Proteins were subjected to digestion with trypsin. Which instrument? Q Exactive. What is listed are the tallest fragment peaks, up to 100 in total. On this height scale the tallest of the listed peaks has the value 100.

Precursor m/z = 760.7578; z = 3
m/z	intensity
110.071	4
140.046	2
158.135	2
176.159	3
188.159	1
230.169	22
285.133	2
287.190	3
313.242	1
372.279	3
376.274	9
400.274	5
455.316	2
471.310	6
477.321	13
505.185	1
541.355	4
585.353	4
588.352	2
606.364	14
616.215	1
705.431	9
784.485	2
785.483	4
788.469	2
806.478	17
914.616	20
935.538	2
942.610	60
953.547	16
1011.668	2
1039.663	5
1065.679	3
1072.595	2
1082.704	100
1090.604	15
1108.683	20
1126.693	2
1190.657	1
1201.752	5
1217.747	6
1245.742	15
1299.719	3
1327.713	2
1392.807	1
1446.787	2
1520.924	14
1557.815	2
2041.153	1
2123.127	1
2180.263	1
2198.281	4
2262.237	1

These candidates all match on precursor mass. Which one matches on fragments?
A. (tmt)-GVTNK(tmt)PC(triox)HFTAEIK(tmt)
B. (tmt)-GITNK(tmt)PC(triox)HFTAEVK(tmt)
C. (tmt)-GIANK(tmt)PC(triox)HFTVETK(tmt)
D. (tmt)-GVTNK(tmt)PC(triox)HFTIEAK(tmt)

C = (tmt)-GIANK(tmt)PC(triox)HFTVETK(tmt). A count of matched b and y ions gives 2 for A, 3 for B, 15 for C and 2 for D.

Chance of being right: 90%
Assigned peaks: 376.274 y1 | 477.321 y2 | 606.364 y3 | 705.431 y4 | 806.478 y5 | 953.547 y6 | 1090.604 y7 | 287.190 b1 | 400.274 b2 | 471.310 b3 | 585.353 b4 | 942.610 b5 | 1039.663 b6 | 1190.657 b7 | 1327.713 b8 | 588.352 y3-H2O | 788.469 y5-H2O | 935.538 y6-H2O | 1072.595 y7-H2O | 1557.815 b10-H2O | 372.279 a2 | 914.616 a5 | 1011.668 a6 | 1299.719 a8 | 285.133 internal HF | 455.316 internal K(tmt)P | 110.071 immonium H | 230.169 whole tag